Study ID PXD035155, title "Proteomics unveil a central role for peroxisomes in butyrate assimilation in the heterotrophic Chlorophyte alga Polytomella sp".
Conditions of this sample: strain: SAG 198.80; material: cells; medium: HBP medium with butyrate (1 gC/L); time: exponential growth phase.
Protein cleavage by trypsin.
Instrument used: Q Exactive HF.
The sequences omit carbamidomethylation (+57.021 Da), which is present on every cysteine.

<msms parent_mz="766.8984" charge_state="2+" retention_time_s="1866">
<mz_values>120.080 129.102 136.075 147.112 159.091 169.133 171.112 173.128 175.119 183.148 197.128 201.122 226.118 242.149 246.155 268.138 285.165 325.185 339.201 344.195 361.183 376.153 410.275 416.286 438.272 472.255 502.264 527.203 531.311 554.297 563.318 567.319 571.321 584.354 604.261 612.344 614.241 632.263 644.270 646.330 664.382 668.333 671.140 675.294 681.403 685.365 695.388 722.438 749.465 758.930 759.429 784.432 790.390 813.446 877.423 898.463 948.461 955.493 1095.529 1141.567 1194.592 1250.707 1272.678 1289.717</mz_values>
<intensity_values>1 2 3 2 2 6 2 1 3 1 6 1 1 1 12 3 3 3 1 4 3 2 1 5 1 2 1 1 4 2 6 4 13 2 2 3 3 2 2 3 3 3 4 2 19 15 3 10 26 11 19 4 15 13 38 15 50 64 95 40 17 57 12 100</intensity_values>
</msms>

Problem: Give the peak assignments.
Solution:
147.112: y1 +K
416.286: y4 +GLV
531.311: y5 +D
790.390: y8 +GSD
877.423: y9 +S
948.461: y10 +A
1095.529: y11 +F
1194.592: y12 +V
171.112: b2 +IG
242.149: b3 +A
339.201: b4 +P
438.272: b5 +V
129.102: y1-H2O
410.275: a5
226.118: int. GAP
325.185: int. GAPV
344.195: int. PVF
502.264: int. PVFAS
120.080: imm(F)

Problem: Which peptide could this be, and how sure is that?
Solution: IGAPVFASGSDDGLVK [very strong]

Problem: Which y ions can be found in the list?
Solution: y1, y4, y5, y8, y9, y10, y11 and y12.

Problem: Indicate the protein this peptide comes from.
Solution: Uncharacterized protein (PPAR00522_LOCUS9260, A0A7S0UYK4, Polytomella parva), residues 153 to 168.

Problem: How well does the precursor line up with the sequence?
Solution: By calculation the m/z is 766.9014, which means an error of -3.9 ppm.

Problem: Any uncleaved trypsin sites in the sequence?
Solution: Zero missed sites.